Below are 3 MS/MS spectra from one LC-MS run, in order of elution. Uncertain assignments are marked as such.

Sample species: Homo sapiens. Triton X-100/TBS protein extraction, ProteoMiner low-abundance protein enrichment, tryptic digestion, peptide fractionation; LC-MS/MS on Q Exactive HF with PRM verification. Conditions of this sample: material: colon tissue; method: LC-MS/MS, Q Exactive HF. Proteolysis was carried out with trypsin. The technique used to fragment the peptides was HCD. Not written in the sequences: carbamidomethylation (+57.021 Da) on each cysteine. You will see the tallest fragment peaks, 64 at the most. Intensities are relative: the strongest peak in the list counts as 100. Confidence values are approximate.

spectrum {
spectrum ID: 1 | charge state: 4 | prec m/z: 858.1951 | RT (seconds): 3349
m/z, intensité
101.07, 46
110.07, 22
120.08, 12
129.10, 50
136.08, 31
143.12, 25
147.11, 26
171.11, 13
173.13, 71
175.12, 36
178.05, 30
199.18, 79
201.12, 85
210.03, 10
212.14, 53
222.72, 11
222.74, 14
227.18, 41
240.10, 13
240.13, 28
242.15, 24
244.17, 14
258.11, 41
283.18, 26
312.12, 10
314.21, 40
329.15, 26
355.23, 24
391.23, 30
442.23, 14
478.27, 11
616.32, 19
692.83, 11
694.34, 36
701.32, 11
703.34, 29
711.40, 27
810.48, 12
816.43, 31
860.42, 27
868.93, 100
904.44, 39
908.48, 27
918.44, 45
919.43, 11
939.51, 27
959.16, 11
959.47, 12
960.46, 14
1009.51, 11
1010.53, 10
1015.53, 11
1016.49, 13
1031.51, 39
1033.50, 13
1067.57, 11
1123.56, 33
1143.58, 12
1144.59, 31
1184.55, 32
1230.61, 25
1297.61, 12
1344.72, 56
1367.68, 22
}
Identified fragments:
  868.93 y16++
  199.18 a2
  101.07 Q immonium
  227.18 b2
  314.21 int LSL
  904.44 y17++
  175.12 y1
  816.43 y7
  1144.59 y10 M+1
  703.34 y6
  860.42 y16-NH3++
  283.18 int PGK
  329.15 int QEA
  1230.61 y11
  355.23 b3
  1367.68 y12
  110.07 H immonium
  616.32 y5
  442.23 int LQEA
  1143.58 y10
  959.47 y18-H2O++
  1015.53 y9
Top candidate: LLQEAPGKLSLDVEQAPSGQHSQAQLSGQQQR as its M+1 isotope (prob. 90%)
Neutral mass: 3428.751 Da (M+1 peak)

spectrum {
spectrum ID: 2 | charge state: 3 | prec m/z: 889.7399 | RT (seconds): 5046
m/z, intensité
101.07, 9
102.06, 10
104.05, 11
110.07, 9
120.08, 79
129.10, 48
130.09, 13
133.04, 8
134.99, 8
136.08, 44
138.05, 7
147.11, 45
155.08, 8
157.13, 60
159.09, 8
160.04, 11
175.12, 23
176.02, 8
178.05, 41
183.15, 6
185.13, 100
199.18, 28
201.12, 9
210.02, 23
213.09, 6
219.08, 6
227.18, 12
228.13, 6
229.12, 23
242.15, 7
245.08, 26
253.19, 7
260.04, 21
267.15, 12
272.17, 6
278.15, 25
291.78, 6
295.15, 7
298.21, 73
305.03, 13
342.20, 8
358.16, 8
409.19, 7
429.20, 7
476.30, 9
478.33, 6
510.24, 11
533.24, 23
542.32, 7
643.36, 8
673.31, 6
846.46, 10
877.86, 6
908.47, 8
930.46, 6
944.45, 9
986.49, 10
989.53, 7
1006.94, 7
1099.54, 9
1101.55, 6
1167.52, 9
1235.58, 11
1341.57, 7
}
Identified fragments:
  185.13 b2
  298.21 b3
  157.13 a2
  129.10 y1-H2O
  147.11 y1
  136.08 Y immonium
  278.15 y2
  130.09 y1-NH3
  1235.58 y11
  510.24 y4
  104.05 M immonium
  102.06 E immonium
  944.45 y8
  110.07 H immonium
  101.07 Q immonium
  133.04 C(cam) immonium
  342.20 int LID
  358.16 int IDE
  409.19 y3
  673.31 y5
Top candidate: ALLIDEVCCQNDGPHSALYTMMK as its M+1 isotope (prob. 70%); ALLIDEVCCQN[Deamidated]DGPHSALYTMMK (prob. 10%); ALLIDEVCCQ[Deamidated]NDGPHSALYTMMK (prob. 10%)
Neutral mass: 2666.198 Da (M+1 peak)

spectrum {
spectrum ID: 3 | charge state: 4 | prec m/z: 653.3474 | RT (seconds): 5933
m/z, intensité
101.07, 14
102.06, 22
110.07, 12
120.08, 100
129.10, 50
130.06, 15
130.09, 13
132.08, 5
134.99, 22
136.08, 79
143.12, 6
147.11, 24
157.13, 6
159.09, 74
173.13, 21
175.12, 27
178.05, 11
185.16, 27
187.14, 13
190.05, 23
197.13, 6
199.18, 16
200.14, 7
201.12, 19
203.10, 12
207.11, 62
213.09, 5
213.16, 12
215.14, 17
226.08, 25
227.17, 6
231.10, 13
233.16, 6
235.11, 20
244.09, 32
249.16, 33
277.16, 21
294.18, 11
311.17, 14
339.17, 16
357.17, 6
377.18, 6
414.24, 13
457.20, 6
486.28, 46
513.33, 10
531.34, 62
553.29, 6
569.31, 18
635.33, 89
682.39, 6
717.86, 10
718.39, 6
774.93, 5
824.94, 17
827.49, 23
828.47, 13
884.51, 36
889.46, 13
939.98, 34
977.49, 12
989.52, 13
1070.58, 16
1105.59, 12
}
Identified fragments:
  136.08 Y immonium
  939.98 y16++
  244.09 b2
  175.12 y1
  226.08 b2-H2O
  102.06 a1
  824.94 y14++
  339.17 b3-H2O
  889.46 y15++
  989.52 y17++
  1105.59 y9
  977.49 y8
  717.86 y12++
  377.18 y3
  553.29 y9++
  357.17 b3
Top candidate: ENLYLVTETLETVKEETLKSDR (prob. 90%)
Neutral mass: 2609.360 Da